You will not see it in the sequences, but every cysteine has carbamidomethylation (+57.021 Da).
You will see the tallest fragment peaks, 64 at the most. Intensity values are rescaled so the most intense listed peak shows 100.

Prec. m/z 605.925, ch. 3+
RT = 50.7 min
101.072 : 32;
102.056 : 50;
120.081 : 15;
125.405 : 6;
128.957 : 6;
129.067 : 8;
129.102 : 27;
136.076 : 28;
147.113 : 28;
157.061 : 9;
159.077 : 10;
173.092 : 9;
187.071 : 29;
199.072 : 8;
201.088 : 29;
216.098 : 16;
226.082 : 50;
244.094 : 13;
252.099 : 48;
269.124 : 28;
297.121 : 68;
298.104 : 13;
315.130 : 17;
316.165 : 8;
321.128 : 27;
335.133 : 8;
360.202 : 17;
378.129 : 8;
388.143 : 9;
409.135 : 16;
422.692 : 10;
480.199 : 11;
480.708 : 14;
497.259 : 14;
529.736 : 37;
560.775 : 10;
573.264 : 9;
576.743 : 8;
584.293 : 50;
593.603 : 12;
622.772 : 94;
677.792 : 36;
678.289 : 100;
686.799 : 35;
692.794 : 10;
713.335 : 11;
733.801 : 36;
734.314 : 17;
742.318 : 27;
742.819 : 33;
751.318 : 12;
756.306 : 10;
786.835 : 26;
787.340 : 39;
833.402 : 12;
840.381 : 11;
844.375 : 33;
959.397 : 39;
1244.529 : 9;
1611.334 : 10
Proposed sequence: ENAEQGEVDMESHRNA
Confidence: almost certain, 99%
PTMs: none
Elemental formula: C70H110N24O31S
Calculated mass: 1814.7490 Da
Bonds covered: 11 of 15
Species: Homo sapiens
Measured neutral mass: 1814.753 Da
Order not fixed by the main ion series: E1-N2, G6-E7, R14-A16
Annotated peaks: 678.289 [y12-NH3²⁺]; 622.772 [y11²⁺]; 297.121 [b3-H2O]; 102.056 [a1]; 226.082 [b2-H2O]; 584.293 [y5]; 787.340 [y14²⁺ isotope]; 959.397 [y8]; 529.736 [y9²⁺]; 677.792 [y12-H2O²⁺]; 686.799 [y12²⁺]; 844.375 [y7]; 742.819 [y13-NH3²⁺]; 101.072 [Imm-Q]; 187.071 [y2-NH3]; 201.088 [internal AE]; 742.318 [y13-H2O²⁺]; 786.835 [y14²⁺]; 315.130 [b3]; 360.202 [y3]; 216.098 [a2]; 497.259 [y4]; 298.104 [b3-NH3]; 244.094 [b2]; 751.318 [y13²⁺]; 480.199 [y8²⁺]; 713.335 [y6]; 422.692 [y7²⁺]; 1244.529 [y11]; 173.092 [internal AE-CO]

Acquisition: Sample origin: Homo sapiens. Sample details: material: colorectal tissue, microdissected cells (FFPE); clinical group: adenoma. Fragmentation was carried out by HCD.